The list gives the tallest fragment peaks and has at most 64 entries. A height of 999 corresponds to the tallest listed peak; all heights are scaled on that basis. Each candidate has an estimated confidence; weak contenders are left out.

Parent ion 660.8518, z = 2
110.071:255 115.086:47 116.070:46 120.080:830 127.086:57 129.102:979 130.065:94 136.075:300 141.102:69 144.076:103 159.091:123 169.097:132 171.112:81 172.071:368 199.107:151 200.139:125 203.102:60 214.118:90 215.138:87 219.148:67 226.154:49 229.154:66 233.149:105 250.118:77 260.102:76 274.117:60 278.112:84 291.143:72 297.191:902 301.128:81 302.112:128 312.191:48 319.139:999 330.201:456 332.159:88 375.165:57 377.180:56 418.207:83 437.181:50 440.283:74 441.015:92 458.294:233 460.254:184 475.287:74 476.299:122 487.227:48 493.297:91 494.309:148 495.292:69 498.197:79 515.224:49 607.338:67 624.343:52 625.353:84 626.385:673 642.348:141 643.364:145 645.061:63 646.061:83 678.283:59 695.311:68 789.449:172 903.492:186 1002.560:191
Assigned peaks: Imm-F at 120.08 | Imm-Y at 136.08 | int. PA-28 at 141.10 | a2 at 144.08 | int. PA at 169.10 | int. PT-28 at 171.11 | b2 at 172.07 | int. PT at 199.11 | int. AK at 200.14 | int. VN at 214.12 | y2-18 at 215.14 | int. KP at 226.15 | y2 at 233.15 | int. NY-28 at 250.12 | int. NY at 278.11 | a3 at 291.14 | int. PAK at 297.19 | b3-18 at 301.13 | b3-17 at 302.11 | y3-18 at 312.19 | b3 at 319.14 | y3 at 330.20 | int. YPA at 332.16 | int. NYP at 375.17 | int. VNY at 377.18 | b4 at 418.21 | y4-18 at 440.28 | y4 at 458.29 | int. YPAK at 460.25 | int. PAKPT at 495.29 | b5-17 at 515.22 | y6 at 626.39 | b6-17 at 678.28 | b6 at 695.31 | y7 at 789.45 | y8 at 903.49 | y9 at 1002.56
Peptide candidates:
  NGFVNYPAKPTL | 99%
Mods: none
Formula: C62H93N15O17
Theoretical neutral mass: 1319.6874 Da
Precursor error: +1.3 ppm
Share of listed intensity explained: 70%
Cleavages seen: 8 of 11
Organism: Homo sapiens
Stretches of unproven order: N1-G2, P7-A8, T11-L12

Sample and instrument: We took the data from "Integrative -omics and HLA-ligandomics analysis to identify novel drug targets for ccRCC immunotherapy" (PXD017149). Biological source: Homo sapiens. Conditions of this sample: material: tumor tissue; clinical group: clear cell renal cell carcinoma; extract: HLA class II peptides (Tü39 and L243 immunoprecipitation). The peptides were not produced by a protease digestion step. Setup: LTQ Orbitrap, HCD.